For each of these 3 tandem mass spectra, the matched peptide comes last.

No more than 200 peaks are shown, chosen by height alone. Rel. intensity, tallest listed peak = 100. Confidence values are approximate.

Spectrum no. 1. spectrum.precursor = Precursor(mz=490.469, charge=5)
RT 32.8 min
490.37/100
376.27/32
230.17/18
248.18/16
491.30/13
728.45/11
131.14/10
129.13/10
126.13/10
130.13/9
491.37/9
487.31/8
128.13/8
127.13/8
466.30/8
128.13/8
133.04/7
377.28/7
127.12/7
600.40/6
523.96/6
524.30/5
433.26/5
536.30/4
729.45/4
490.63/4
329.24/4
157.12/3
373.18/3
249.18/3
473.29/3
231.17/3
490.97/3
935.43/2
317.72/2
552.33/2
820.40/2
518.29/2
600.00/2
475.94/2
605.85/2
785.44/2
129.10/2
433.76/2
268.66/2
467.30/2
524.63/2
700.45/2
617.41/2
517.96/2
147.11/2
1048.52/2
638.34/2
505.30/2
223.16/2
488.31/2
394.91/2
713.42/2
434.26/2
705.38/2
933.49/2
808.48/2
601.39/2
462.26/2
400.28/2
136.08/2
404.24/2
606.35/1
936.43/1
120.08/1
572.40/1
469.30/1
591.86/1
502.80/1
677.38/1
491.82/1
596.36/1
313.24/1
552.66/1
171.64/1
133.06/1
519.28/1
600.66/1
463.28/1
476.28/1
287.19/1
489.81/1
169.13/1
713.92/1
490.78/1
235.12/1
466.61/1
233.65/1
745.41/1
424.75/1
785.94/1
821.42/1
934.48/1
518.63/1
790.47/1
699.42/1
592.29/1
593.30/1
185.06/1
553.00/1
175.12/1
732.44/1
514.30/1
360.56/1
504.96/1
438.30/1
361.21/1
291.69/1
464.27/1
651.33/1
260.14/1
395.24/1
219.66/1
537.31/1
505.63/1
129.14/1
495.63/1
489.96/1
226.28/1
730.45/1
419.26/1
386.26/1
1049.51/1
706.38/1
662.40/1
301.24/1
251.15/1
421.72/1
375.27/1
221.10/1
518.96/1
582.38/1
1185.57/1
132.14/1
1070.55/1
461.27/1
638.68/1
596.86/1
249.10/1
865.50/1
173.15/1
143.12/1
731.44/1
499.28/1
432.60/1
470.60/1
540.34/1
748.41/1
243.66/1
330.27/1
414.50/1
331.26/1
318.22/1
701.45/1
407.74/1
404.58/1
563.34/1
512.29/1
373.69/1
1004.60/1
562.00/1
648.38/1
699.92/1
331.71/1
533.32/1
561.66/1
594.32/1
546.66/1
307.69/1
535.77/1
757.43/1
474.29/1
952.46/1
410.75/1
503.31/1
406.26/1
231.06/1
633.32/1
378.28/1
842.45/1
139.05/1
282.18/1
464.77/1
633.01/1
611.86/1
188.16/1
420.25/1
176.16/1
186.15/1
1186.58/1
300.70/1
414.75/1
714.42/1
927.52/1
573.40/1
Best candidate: (tmt)-GLSLQHIGRPHSGIDDC(cam)K(tmt)
ID confidence: high
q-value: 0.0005
From protein: ERI1 exoribonuclease 3 (ERI3, O43414)
Species: Homo sapiens
Order not shown by the fragments: I7-R9, P10-H11
Labelled peaks:
126.13  reporter ion
127.12  reporter ion
127.13  reporter ion
128.13  reporter ion
128.13  reporter ion
129.13  reporter ion
129.14  reporter ion
130.13  reporter ion
131.14  reporter ion
132.14  reporter ion iso1
133.04  Imm-C(cam)
230.17  whole tag
231.17  whole tag iso1
260.14  y2-NH3(2+)
268.66  y2(2+)
287.19  b1
376.27  y1
377.28  y1 iso1
378.28  y1 iso2
400.28  b2
424.75  b6-NH3(2+)
433.26  b6(2+)
433.76  b6(2+) iso1
434.26  b6(2+) iso2
469.30  b3-H2O
475.94  b11(3+)
476.28  b11(3+) iso1
487.31  b3
488.31  b3 iso1
504.96  b12(3+)
518.29  y2-H2O
519.28  y2-NH3
523.96  b13(3+)
524.30  b13(3+) iso1
524.63  b13(3+) iso2
536.30  y2
537.31  y2 iso1
561.66  b14(3+)
562.00  b14(3+) iso1
582.38  b4-H2O
596.36  b9(2+)
596.86  b9(2+) iso1
600.00  b15(3+)
600.40  b4
633.32  y3-H2O
638.34  b16(3+)
638.68  b16(3+) iso1
651.33  y3
700.45  a5
713.42  b11(2+)
713.92  b11(2+) iso1
714.42  b11(2+) iso2
728.45  b5
729.45  b5 iso1
730.45  b5 iso2
748.41  b12-NH3(2+)
785.44  b13(2+)
785.94  b13(2+) iso1
865.50  b6

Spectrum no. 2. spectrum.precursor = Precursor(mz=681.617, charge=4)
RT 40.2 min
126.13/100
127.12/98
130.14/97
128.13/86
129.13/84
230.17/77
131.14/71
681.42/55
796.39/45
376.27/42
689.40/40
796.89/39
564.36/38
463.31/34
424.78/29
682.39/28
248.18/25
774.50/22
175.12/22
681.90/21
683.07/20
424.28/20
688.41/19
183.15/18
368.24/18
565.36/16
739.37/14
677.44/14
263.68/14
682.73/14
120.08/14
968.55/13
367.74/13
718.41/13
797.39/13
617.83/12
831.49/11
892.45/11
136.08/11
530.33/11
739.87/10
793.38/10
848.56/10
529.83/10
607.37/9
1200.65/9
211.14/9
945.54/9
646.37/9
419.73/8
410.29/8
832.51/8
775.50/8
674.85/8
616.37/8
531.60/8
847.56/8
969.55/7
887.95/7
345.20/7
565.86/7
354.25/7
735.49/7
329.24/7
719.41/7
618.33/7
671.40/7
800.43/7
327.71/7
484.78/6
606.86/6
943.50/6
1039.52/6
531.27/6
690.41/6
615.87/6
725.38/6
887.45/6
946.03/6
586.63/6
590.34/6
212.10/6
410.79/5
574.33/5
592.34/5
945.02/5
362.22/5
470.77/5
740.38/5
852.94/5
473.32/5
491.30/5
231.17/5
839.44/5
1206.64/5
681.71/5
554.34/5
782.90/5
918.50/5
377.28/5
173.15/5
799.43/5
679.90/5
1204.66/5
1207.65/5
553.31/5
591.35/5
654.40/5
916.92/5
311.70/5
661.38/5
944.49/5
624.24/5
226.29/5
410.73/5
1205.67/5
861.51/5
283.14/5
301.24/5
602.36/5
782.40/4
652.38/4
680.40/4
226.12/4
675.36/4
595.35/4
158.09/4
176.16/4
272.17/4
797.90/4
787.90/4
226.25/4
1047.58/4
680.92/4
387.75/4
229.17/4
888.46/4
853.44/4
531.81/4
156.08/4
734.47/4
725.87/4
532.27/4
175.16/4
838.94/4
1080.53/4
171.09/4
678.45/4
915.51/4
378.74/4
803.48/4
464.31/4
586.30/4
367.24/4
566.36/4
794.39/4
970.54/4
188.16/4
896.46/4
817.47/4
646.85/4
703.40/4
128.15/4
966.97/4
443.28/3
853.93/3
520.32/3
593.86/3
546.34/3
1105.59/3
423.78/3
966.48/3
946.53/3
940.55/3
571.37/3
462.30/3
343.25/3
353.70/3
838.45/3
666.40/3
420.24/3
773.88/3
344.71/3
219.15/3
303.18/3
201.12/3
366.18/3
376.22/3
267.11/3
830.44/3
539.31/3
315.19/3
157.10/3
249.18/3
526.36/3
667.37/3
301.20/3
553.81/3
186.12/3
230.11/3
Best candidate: (tmt)-VNFQIHHEGGENISASPLTSK(tmt)
ID confidence: high
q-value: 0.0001
From protein: NBAS subunit of NRZ tethering complex (NBAS, A2RRP1)
Species: Homo sapiens
Order not shown by the fragments: none
Labelled peaks:
120.08  Imm-F
126.13  reporter ion
127.12  reporter ion
128.13  reporter ion
129.13  reporter ion
130.14  reporter ion
131.14  reporter ion
230.17  whole tag
231.17  whole tag iso1
301.24  a1
329.24  b1
376.27  y1
377.28  y1 iso1
378.74  y5-H2O(2+)
387.75  y5(2+)
443.28  b2
463.31  y2
464.31  y2 iso1
484.78  b6(2+)
531.27  b12(3+)
546.34  y3-H2O
553.31  b7(2+)
553.81  b7(2+) iso1
564.36  y3
565.36  y3 iso1
566.36  y3 iso2
590.34  b3
617.83  b8(2+)
618.33  b8(2+) iso1
674.85  b10(2+)
677.44  y4
678.45  y4 iso1
690.41  a4
718.41  b4
719.41  b4 iso1
739.37  b11(2+)
739.87  b11(2+) iso1
740.38  b11(2+) iso2
774.50  y5
775.50  y5 iso1
787.90  b12-NH3(2+)
796.39  b12(2+)
796.89  b12(2+) iso1
797.39  b12(2+) iso2
797.90  b12(2+) iso3
831.49  b5
852.94  b13(2+)
853.44  b13(2+) iso1
853.93  b13(2+) iso2
861.51  y6
887.45  b14-H2O(2+)
887.95  b14-NH3(2+)
888.46  b14-NH3(2+) iso1
896.46  b14(2+)
940.55  a6
966.48  b16-H2O(2+)
968.55  b6
969.55  b6 iso1
1080.53  b18(2+)
1105.59  b7

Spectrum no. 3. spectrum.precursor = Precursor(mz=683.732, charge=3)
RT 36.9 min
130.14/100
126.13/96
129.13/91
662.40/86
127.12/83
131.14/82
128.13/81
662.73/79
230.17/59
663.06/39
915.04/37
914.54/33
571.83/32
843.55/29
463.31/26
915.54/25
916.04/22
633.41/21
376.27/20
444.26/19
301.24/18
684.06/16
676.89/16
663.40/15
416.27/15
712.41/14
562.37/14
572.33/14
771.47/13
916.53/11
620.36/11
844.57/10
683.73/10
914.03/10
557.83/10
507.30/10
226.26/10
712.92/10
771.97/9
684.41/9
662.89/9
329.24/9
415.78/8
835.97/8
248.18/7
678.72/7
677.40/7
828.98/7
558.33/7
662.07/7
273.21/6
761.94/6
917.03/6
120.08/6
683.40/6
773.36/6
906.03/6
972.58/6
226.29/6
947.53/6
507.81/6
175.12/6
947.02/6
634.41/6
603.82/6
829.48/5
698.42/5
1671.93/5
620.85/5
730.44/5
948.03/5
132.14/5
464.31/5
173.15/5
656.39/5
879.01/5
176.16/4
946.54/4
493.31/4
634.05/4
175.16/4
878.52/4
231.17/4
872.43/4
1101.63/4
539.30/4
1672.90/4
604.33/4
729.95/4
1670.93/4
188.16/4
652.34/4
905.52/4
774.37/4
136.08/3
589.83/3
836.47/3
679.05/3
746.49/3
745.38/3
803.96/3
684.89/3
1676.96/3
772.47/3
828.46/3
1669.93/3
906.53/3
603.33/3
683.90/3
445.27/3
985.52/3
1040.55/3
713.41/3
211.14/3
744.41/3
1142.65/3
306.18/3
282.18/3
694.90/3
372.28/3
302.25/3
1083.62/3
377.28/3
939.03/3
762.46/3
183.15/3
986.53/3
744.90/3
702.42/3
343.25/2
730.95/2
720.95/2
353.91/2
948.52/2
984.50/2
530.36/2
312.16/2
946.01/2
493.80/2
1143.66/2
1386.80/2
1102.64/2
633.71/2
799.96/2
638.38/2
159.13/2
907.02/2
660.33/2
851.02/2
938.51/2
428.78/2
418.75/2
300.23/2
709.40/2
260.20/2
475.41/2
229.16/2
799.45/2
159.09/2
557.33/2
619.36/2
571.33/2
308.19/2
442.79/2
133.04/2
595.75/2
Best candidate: (tmt)-VDM(ox)K(tmt)EEPLAVSK(tmt)
ID confidence: high
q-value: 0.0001
From protein: Proliferation marker protein Ki-67 (MKI67, P46013)
Species: Homo sapiens
Order not shown by the fragments: none
Labelled peaks:
126.13  reporter ion
127.12  reporter ion
128.13  reporter ion
129.13  reporter ion
130.14  reporter ion
131.14  reporter ion
132.14  reporter ion iso1
230.17  whole tag
231.17  whole tag iso1
282.18  int(PLA)
301.24  a1
302.25  a1 iso1
329.24  b1
376.27  y1
377.28  y1 iso1
416.27  a2
444.26  b2
445.27  b2 iso1
463.31  y2
464.31  y2 iso1
539.30  b5(2+)
562.37  y3
603.82  b6(2+)
604.33  b6(2+) iso1
633.41  y4
634.41  y4 iso1
652.34  b7(2+)
662.40  parent-CH4SO(3+)
662.73  parent-CH4SO(3+) iso1
663.06  parent-CH4SO(3+) iso2
663.40  parent-CH4SO(3+) iso3
683.73  parent(3+)
684.06  parent(3+) iso1
720.95  y9-H2O(2+)
729.95  y9(2+)
744.41  b9(2+)
746.49  y5
828.46  b11-H2O(2+)
843.55  y6
972.58  y7
1083.62  y8-H2O
1101.63  y8
1102.64  y8 iso1

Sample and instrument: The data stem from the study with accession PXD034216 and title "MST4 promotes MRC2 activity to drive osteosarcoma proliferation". This sample is of Homo sapiens origin. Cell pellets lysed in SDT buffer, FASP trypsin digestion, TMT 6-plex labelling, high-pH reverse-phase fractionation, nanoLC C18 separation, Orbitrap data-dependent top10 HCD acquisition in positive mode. Conditions of this sample: strain: SaOS-2; material: osteosarcoma cells; tmt mix: MST4 overexpression and empty vector control, three replicates each. Protein digestion was performed with trypsin. Tandem mass spectra were obtained on Orbitrap Fusion by means of HCD fragmentation.